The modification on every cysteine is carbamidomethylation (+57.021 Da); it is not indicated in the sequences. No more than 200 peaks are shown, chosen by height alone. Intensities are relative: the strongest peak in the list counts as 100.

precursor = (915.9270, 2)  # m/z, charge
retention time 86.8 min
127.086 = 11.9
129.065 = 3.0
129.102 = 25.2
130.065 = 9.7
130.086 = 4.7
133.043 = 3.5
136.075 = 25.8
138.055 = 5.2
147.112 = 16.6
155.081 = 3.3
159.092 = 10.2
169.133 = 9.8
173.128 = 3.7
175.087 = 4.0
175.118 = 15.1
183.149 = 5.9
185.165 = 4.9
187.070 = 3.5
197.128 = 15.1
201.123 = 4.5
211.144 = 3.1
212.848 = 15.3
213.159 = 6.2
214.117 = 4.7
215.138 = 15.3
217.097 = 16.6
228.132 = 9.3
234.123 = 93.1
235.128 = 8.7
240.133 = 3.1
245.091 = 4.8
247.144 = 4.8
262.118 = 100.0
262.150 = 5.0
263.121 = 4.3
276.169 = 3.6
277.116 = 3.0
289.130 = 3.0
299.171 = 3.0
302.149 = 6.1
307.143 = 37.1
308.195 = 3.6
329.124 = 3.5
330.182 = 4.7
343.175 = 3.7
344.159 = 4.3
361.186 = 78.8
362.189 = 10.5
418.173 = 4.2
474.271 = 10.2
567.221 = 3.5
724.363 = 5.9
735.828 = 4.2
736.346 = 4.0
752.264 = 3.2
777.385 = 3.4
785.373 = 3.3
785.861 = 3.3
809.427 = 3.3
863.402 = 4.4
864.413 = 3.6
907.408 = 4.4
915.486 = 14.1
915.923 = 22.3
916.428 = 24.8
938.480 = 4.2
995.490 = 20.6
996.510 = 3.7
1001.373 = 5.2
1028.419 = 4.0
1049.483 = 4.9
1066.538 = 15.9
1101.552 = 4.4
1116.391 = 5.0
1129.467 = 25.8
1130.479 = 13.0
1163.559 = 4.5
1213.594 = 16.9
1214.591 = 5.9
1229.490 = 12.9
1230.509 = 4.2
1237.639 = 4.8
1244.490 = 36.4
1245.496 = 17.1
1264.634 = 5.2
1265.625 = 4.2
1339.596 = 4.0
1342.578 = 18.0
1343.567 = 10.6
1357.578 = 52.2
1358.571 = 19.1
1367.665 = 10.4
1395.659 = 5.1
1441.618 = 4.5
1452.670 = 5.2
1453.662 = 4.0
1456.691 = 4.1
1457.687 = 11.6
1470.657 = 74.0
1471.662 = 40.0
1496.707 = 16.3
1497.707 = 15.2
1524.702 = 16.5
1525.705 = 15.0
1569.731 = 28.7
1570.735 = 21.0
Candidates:
1) NFVLLDTLYYMECK, carrying a sodium ion in place of a proton (+21.982 Da) at an undetermined site - 90%
From protein: Sushi domain-containing protein (DPMN_097607, A0A9D4R5W0); Location: 132-145
Ions assigned:
ion	m/z
y1-H2O	129.102
y1-NH3	130.086
immonium C(cam)	133.043
immonium Y	136.075
y1	147.112
int VL-CO	185.165
int TL-H2O	197.128
int VL	213.159
int TL	215.138
a2	234.123
a2 iso1	235.128
b2-NH3	245.091
int FV	247.144
b2	262.118
b2 iso1	263.121
y2-H2O	289.130
y2	307.143
b3-H2O	343.175
b3-NH3	344.159
b3	361.186
b3 iso1	362.189
y3-H2O	418.173
b4	474.271
y4	567.221
b6	724.363
y11²⁺	735.828
y12²⁺	785.373
parent-NH3²⁺	907.408
parent²⁺	915.923
parent²⁺ iso1	916.428
b8	938.480
b9	1101.552
y9	1244.490
y9 iso1	1245.496
b10	1264.634
y10	1357.578
y10 iso1	1358.571
a11	1367.665
b11	1395.659
y11-H2O	1452.670
y11-H2O iso1	1453.662
y11	1470.657
y11 iso1	1471.662
a12	1496.707
a12 iso1	1497.707
b12	1524.702
b12 iso1	1525.705
y12	1569.731
y12 iso1	1570.735

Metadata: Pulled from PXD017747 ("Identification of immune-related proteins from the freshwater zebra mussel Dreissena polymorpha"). Sample species: Dreissena polymorpha. The digesting enzyme was trypsin. The peptides were measured on Q Exactive HF.